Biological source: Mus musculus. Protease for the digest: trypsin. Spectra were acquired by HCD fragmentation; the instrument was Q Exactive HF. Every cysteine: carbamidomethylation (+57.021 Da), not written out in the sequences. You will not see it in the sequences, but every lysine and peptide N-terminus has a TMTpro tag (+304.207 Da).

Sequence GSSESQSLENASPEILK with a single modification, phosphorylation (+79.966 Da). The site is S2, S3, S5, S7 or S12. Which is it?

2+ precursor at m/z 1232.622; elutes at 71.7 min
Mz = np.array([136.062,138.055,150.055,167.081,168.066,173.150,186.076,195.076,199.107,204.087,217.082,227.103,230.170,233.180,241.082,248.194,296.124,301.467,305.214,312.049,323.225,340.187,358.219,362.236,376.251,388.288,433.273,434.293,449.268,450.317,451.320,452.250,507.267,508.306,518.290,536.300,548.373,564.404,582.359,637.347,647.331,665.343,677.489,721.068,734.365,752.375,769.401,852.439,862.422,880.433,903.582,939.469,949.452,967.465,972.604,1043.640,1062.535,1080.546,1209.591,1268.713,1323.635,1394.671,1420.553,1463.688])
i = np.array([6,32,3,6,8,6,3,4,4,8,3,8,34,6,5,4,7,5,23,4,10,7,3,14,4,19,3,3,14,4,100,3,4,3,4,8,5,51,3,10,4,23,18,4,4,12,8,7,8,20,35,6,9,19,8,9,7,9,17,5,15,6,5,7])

The modification lies on S12, hence GSSESQSLENAS(+79.97)PEILK. S12, not S7, is consistent with b7 at 967.465, b9 at 1209.591 and b10 at 1323.635. b6 at 880.433, b7 at 967.465 and b9 at 1209.591 will fit S12 but will not fit S5. Evidence: b4 at 665.343, b6 at 880.433 and b7 at 967.465. Fits S12. Does not fit S3.

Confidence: 99%
Assigned peaks:
  199.107 PE-CO internal
  217.082 SE internal
  227.103 PE internal
  305.214 whole tag
  340.187 PEI internal
  362.236 b1
  434.293 y1-NH3
  449.268 b2
  451.320 y1
  508.306 a3
  518.290 b3-H2O
  536.300 b3
  564.404 y2
  637.347 a4
  647.331 b4-H2O
  665.343 b4
  677.489 y3
  734.365 b5-H2O
  752.375 b5
  852.439 a6
  862.422 b6-H2O
  880.433 b6
  903.582 y5
  939.469 a7
  949.452 b7-H2O
  967.465 b7
  972.604 y6-H3PO4
  1043.640 y7-H3PO4
  1062.535 b8-H2O
  1080.546 b8
  1209.591 b9
  1323.635 b10
  1394.671 b11
  1463.688 b12-H3PO4